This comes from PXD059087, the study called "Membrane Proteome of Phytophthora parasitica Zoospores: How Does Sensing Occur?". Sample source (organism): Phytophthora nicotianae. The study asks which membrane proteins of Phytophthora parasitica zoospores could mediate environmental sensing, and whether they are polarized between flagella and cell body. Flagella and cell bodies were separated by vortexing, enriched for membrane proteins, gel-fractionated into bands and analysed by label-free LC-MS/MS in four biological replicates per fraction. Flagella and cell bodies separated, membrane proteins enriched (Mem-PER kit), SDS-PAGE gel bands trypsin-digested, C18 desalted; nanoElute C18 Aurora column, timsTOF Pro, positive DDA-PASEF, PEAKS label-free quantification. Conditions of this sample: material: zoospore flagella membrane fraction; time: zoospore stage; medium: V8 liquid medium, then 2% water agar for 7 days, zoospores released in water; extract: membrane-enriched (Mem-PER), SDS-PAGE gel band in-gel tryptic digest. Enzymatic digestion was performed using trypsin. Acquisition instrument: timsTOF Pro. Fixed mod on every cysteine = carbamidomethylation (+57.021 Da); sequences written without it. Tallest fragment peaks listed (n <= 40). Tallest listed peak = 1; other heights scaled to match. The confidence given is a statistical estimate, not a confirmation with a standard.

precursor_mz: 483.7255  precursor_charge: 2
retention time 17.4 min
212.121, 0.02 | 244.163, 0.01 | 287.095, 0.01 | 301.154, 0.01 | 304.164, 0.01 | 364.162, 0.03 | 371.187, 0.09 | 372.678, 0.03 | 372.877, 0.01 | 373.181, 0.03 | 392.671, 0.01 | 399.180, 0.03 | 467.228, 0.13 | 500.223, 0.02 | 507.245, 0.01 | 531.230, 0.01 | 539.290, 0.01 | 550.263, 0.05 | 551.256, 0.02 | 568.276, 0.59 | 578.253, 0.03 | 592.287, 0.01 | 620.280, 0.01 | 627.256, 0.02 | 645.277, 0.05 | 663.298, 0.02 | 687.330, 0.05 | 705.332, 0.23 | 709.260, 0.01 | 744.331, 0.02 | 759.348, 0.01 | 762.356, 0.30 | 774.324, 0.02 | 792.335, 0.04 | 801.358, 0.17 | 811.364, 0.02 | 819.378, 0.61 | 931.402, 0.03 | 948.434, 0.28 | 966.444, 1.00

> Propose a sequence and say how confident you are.
FGGHTYER (confident, 99%)

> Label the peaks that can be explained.
304.164 y2 | 467.228 y3 | 568.276 y4 | 705.332 y5 | 762.356 y6 | 819.378 y7 | 399.180 b4 | 500.223 b5 | 663.298 b6 | 792.335 b7 | 550.263 y4-H2O | 687.330 y5-H2O | 372.678 y6-H2O^2+ | 645.277 b6-H2O | 774.324 b7-H2O | 371.187 a4 | 966.444 precursor

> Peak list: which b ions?
b4, b5, b6 and b7.

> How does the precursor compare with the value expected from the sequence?
By calculation the m/z is 483.7250, which means an error of +0.9 ppm.

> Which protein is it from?
6-phosphogluconate dehydrogenase, decarboxylating (L917_08051, W2LB39), residues 488 to 495 (shared; other genes: 2).

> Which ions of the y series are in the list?
y2, y3, y4, y5, y6 and y7.